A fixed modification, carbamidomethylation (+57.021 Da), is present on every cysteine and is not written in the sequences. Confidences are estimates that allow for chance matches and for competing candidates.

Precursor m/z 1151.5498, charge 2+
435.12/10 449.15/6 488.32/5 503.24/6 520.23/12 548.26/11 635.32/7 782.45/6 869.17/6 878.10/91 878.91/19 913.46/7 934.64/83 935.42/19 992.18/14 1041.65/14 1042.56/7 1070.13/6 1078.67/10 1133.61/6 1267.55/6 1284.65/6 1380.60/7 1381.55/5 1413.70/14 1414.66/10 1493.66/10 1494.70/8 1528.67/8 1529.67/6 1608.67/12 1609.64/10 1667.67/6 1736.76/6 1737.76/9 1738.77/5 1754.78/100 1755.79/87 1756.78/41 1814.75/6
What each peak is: y4 at 488.32 | y5 at 635.32 | y6 at 782.45 | y7 at 913.46 | y10 at 1284.65 | y11 at 1413.70 | y12 at 1528.67 | y14 at 1754.78 | y14^2 at 878.10 | y15^2 at 934.64 | y16^2 at 992.18 | y18^2 at 1070.13 | b4 at 435.12 | b5 at 548.26 | b14 at 1667.67 | b15 at 1814.75 | b18^2 at 1078.67 | y10-17 at 1267.55 | y14-18 at 1736.76 | y14-17 at 1737.76 | a5 at 520.23 | y8 or y17^2 at 1041.65 | y11 13C at 1414.66 | y12 13C at 1529.67 | y14-17 13C at 1738.77 | y14 13C at 1755.79
Peptide matches:
1. YGVDIPEDENEKMFFLIDK | confident, 99%
Bonds covered: 12 of 18
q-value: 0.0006
Source protein: Interferon-induced GTP-binding protein Mx1 (MX1, P20591)
Protein's organism: Homo sapiens
Measured neutral mass: 2301.085 Da

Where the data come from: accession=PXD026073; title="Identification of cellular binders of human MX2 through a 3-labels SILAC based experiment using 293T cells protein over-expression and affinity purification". The material is from Homo sapiens. The sample: strain: 293T; material: cell lysate; extract: streptavidin affinity purification. The protein sample was treated with trypsin for digestion. The data come from LTQ Orbitrap Velos. MS2 resolution: low (0.5 m/z tolerance).